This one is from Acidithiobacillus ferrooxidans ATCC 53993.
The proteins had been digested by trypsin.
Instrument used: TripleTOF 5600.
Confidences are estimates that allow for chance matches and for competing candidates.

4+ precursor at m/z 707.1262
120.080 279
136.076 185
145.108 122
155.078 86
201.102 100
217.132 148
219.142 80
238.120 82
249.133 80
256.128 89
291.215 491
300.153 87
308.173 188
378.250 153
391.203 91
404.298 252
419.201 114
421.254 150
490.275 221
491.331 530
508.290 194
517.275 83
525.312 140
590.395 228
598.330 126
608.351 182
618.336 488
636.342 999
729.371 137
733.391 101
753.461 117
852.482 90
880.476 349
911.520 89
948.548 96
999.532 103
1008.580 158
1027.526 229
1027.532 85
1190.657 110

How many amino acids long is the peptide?
Length: 23 residues.

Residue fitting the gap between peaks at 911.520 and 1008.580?
Peak-to-peak difference 97.060; matches proline (P), residue mass 97.053.

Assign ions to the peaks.
291.215 y1+ +K[iTRAQ4plex] | 404.298 y2+ +L | 491.331 y3+ +S | 590.395 y4+ +V | 753.461 y5+ +Y | 911.520 y7+ +GT | 1008.580 y8+ +P | 308.173 b1+ +[iTRAQ4plex]-Y | 421.254 b2+ +L | 508.290 b3+ +S | 636.342 b4+ +Q | 733.391 b5+ +P | 880.476 b6+ +F | 1027.532 b7+ +F | 490.275 b3-H2O+ | 618.336 b4-H2O+ | 608.351 a4+ | 999.532 a7+ | 238.120 int. PGT-H2O | 256.128 int. PGT | 300.153 int. VAE | 120.080 imm. F | 136.076 imm. Y | 145.108 cleaved tag

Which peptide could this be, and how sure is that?
1. [iTRAQ4plex]-YLSQPFFVAEVFTGSPGTYVSLK[iTRAQ4plex], firm

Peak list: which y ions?
y1, y2, y3, y4, y5, y7 and y8.

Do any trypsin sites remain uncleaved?
Zero missed sites.

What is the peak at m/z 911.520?
m/z 911.520 corresponds to y7+, i.e. the last 7 residues (GTYVSLK), charge 1+.

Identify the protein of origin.
ATP synthase subunit beta (atpD, A0A2W1K1F3), residues 406 to 428.